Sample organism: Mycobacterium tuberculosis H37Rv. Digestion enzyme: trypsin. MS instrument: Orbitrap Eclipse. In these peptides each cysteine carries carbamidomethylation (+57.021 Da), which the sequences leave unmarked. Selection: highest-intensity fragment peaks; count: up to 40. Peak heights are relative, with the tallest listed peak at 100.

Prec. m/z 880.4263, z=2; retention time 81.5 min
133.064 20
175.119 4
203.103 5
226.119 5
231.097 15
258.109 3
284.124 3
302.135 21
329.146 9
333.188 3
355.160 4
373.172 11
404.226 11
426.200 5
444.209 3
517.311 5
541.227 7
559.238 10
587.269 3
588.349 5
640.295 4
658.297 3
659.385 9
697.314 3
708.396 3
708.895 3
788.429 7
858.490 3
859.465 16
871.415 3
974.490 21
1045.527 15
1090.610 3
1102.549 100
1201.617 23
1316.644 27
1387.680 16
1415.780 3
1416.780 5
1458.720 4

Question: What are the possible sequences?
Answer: TEAAADVGADAEAAIAASR 99%

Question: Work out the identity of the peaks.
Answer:
m/z 175.119: y1
m/z 203.103: a2
m/z 231.097: b2
m/z 258.109: int AAD
m/z 284.124: b3-18
m/z 302.135: b3
m/z 329.146: int AAAD
m/z 333.188: y3
m/z 355.160: b4-18
m/z 373.172: b4
m/z 404.226: y4
m/z 426.200: b5-18
m/z 444.209: b5
m/z 517.311: y5
m/z 541.227: b6-18
m/z 559.238: b6
m/z 588.349: y6
m/z 640.295: b7-18
m/z 659.385: y7
m/z 697.314: b8-18
m/z 788.429: y8
m/z 859.465: y9
m/z 871.415: precursor-18^2
m/z 974.490: y10
m/z 1045.527: y11
m/z 1102.549: y12
m/z 1201.617: y13
m/z 1316.644: y14
m/z 1387.680: y15
m/z 1458.720: y16

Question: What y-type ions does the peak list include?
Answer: y1, y3, y4, y5, y6, y7, y8, y9, y10, y11, y12, y13, y14, y15 and y16.

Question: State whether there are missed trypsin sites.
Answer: No missed sites.

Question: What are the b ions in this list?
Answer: b2, b3, b4, b5 and b6.

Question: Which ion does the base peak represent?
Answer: The peak at m/z 1102.549 is y12: the last 12 residues (GADAEAAIAASR), charge 1+.